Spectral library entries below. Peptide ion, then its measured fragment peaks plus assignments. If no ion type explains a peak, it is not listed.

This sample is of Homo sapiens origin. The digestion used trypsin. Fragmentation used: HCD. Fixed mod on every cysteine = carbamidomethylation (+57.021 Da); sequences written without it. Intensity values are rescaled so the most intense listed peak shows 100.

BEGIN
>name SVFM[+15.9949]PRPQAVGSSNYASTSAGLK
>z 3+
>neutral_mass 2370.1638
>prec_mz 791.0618
m/z (Th) | RA [%] | label
---: | ---: | ---:
120.082 | 39 | imm F
129.103 | 6 | y1-H2O
130.086 | 4 | y1-NH3
136.077 | 10 | imm Y
147.114 | 6 | y1
159.114 | 75 | y3++
187.109 | 36 | b2
295.112 | 16 | FM[+15.9949] internal
334.179 | 24 | b3
365.148 | 8 | SNY internal
475.296 | 11 | y5
481.216 | 10 | b4
550.313 | 12 | PRPQA internal
576.345 | 10 | y6
663.371 | 52 | y7
734.411 | 100 | y8
897.471 | 15 | y9
1011.507 | 15 | y10
1030.511 | 15 | b9
1129.579 | 12 | b10
1242.601 | 35 | y13
END
Estimated confidence: secure, 99%

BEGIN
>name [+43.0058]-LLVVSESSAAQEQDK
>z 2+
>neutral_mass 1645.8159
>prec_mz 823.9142
m/z (Th) | RA [%] | label
---: | ---: | ---:
129.102 | 22 | a1
147.113 | 9 | y1
157.097 | 37 | b1
242.187 | 7 | a2
270.181 | 100 | b2
329.146 | 6 | AQE internal
369.250 | 71 | b3
372.189 | 6 | y3-H2O
390.199 | 9 | y3
468.318 | 15 | b4
501.233 | 7 | y4-H2O
519.241 | 16 | y4
630.278 | 7 | y5-NH3
647.298 | 11 | y5
718.339 | 17 | y6
789.375 | 12 | y7
876.409 | 11 | y8
963.438 | 21 | y9
1092.479 | 11 | y10
1179.513 | 36 | y11
1278.582 | 26 | y12
END
Estimated confidence: secure, 99%